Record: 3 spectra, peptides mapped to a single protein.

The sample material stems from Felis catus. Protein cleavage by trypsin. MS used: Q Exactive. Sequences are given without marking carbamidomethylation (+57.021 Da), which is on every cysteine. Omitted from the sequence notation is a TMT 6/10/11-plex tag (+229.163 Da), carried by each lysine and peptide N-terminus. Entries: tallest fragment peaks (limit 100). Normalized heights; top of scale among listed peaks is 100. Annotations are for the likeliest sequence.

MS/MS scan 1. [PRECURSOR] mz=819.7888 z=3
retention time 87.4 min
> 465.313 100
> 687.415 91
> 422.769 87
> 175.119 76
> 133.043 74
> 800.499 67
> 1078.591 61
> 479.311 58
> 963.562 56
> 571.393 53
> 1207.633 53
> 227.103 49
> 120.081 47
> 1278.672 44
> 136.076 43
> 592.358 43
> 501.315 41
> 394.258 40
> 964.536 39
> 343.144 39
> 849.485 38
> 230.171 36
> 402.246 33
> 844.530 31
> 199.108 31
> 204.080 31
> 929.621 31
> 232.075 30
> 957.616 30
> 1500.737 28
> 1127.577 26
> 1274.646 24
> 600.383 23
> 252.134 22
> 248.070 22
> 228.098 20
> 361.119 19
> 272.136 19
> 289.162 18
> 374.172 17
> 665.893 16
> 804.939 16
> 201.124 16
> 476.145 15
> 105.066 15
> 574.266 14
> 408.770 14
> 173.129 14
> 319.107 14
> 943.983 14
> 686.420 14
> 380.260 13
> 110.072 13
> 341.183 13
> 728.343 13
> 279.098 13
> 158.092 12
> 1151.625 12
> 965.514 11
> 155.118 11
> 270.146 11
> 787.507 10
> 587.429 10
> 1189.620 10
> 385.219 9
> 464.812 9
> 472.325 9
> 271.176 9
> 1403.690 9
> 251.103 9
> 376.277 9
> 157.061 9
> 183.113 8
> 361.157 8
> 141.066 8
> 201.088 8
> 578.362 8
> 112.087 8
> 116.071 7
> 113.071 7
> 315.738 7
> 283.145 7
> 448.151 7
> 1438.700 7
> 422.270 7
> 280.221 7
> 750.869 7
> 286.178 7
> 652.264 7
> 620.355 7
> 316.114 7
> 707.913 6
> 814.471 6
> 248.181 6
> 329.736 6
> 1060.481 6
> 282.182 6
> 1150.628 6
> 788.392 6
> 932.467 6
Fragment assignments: 175.12 [y1+ +R]; 472.33 [y4+ +ALI]; 571.39 [y5+ +V]; 686.42 [y6+ +D]; 849.49 [y7+ +Y]; 1127.58 [y9+ +YD]; 1274.65 [y10+ +F]; 1403.69 [y11+ +E]; 1500.74 [y12+ +P]; 750.87 [y12++]; 587.43 [b1+ +K]; 329.74 [b2++ +A]; 787.51 [b3+ +E]; 394.26 [b3++]; 844.53 [b4+ +G]; 422.77 [b4++]; 957.62 [b5+ +I]; 479.31 [b5++]; 592.36 [b7++ +PE]; 665.89 [b8++ +F]; 804.94 [b10++ +YD]; 943.98 [b12++ +YD]; 158.09 [y1-NH3+]; 271.18 [y2-NH3+]; 929.62 [a5+]; 374.17 [PEF internal]; 652.26 [PEFYD internal]; 112.09 [imm. R-NH3]; 120.08 [imm. F]; 136.08 [imm. Y]; 230.17 [whole tag]
ID: KAEGIPEFYDYDVALIR [almost certain]

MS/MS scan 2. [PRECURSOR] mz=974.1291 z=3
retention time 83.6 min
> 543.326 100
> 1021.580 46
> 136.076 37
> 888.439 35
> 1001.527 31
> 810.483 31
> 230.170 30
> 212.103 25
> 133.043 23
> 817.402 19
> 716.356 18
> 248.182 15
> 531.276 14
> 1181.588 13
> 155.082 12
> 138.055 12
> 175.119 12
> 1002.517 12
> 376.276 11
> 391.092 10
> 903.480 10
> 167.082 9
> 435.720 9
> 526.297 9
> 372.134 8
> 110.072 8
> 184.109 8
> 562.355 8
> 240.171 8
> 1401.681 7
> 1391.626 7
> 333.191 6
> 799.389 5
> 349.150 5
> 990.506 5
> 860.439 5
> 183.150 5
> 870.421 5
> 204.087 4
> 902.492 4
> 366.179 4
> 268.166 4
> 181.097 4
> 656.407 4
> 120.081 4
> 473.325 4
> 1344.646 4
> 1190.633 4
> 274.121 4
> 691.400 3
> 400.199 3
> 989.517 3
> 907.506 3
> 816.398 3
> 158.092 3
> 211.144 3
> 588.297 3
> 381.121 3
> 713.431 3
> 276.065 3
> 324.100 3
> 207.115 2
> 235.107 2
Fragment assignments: 175.12 [y1+ +R]; 333.19 [y3+ +GT]; 543.33 [y5+ +PL]; 656.41 [y6+ +I]; 713.43 [y7+ +G]; 810.48 [y8+ +P]; 1021.58 [y10+ +PN]; 1401.68 [y13+ +GYC]; 531.28 [b2+ +WD]; 588.30 [b3+ +G]; 716.36 [b4+ +Q]; 817.40 [b5+ +T]; 888.44 [b6+ +A]; 1001.53 [b7+ +I]; 1391.63 [b10+ +CDD]; 158.09 [y1-NH3+]; 526.30 [y5-NH3+]; 907.51 [y9-NH3+]; 799.39 [b5-H2O+]; 870.42 [b6-H2O+]; 155.08 [PG internal]; 183.15 [IP-CO internal]; 184.11 [PN-CO internal]; 211.14 [IP internal]; 212.10 [PN internal]; 268.17 [PGI internal]; 274.12 [IC internal]; 276.07 [CD internal]; 324.10 [YC internal]; 349.15 [GAGY internal]; 366.18 [PNPG internal]; 372.13 [CPN internal]; 381.12 [GYC internal]; 391.09 [CDD internal]; 133.04 [imm. C(cam)]; 136.08 [imm. Y]; 230.17 [whole tag]
ID: WDGQTAICDDGAGYCPNPGIPLGTR [almost certain]

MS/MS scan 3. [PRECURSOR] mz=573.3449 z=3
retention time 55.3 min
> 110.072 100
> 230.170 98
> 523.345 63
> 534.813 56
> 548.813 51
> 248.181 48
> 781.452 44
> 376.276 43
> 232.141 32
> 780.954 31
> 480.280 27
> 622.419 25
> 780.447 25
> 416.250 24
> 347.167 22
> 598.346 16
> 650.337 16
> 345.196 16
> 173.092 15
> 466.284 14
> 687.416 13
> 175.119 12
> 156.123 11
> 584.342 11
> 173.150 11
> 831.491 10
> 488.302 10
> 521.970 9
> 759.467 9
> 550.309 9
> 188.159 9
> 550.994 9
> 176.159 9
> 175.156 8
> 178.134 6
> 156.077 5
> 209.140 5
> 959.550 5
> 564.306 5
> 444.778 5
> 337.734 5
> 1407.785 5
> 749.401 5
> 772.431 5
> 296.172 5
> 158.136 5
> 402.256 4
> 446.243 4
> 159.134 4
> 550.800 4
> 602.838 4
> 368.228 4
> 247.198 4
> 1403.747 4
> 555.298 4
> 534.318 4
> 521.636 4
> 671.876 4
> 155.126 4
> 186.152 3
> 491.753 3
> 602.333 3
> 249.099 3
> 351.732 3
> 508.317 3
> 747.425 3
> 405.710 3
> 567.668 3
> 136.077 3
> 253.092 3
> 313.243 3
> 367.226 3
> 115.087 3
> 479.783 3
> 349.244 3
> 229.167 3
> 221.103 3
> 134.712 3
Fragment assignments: 376.28 [y1+ +K]; 523.35 [y2+ +F]; 622.42 [y3+ +V]; 759.47 [y4+ +H]; 687.42 [y7++ +KEQ]; 345.20 [b1+ +D]; 351.73 [b2++ +K]; 831.49 [b3+ +E]; 416.25 [b3++]; 959.55 [b4+ +Q]; 480.28 [b4++]; 548.81 [b5++ +H]; 598.35 [b6++ +V]; 671.88 [b7++ +F]; 567.67 [parent-NH3+++]; 110.07 [imm. H]; 230.17 [whole tag]
ID: DKEQHVFK [almost certain]

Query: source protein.
Complement factor B (CFB, A0ABI7YSR0).

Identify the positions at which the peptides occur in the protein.
WDGQTAICDDGAGYCPNPGIPLGTR (151-175), DKEQHVFK (447-454), KAEGIPEFYDYDVALIR (565-581).

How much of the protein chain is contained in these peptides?
7% of the sequence (50 out of 767 residues).